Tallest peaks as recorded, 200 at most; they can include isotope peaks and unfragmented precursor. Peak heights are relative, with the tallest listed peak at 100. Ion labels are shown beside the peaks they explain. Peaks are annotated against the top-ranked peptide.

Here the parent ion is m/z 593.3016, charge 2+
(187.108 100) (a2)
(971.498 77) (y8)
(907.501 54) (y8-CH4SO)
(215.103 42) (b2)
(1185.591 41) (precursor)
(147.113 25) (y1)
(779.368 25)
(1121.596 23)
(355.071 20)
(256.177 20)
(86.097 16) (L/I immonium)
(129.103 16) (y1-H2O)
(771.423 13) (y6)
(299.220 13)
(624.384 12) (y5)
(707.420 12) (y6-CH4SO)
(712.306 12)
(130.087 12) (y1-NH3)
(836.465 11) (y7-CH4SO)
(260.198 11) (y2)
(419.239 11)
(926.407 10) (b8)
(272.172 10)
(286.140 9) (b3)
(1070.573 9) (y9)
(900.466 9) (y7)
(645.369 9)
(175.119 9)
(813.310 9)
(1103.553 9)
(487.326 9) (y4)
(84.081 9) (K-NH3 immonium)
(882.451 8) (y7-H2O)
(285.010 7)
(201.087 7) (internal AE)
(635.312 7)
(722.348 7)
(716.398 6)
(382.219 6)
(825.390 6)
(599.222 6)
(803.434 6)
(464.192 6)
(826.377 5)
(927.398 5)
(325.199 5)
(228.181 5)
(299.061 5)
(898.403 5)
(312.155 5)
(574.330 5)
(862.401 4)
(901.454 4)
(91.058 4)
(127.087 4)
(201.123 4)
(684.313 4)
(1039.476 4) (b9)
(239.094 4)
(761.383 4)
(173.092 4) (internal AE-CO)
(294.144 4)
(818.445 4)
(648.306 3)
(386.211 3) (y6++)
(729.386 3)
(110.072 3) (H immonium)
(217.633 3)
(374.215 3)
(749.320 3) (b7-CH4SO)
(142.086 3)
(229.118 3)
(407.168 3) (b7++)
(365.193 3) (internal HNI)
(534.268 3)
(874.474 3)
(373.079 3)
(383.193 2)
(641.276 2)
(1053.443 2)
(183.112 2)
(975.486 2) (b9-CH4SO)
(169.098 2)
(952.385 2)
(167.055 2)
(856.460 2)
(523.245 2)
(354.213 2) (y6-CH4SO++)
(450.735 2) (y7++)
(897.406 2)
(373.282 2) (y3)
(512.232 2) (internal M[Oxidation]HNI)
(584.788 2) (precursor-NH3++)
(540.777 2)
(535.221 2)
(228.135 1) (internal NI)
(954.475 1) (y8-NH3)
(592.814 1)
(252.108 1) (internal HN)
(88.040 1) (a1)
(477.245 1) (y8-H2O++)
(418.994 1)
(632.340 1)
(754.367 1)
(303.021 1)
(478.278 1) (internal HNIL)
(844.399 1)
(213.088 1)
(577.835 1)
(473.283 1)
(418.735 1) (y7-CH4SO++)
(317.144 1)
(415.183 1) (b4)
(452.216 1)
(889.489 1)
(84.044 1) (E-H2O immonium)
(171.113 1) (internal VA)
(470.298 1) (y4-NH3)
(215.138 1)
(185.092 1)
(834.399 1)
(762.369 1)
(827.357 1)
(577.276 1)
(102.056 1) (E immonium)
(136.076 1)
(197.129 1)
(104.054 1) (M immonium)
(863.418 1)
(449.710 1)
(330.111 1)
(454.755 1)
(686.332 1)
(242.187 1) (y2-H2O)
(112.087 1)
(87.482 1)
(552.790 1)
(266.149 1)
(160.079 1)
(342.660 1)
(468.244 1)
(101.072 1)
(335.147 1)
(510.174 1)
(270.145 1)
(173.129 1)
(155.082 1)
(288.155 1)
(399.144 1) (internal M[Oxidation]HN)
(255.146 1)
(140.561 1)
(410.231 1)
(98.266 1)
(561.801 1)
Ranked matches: {"DVAEM[Oxidation]HNILK": "99%"}
Mods: oxidation on M5; Explained intensity: 58%; Backbone bonds with an ion: 9 of 9; Precursor neutral mass: 1184.589 Da; Stretches of unproven order: none

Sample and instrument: The biological material was derived from Homo sapiens. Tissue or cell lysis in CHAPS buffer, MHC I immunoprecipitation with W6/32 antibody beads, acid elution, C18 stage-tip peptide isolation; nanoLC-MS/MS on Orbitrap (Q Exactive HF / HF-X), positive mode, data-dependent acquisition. The sample: extract: MHC class I immunoprecipitated peptides. The peptides were analyzed without enzymatic digestion.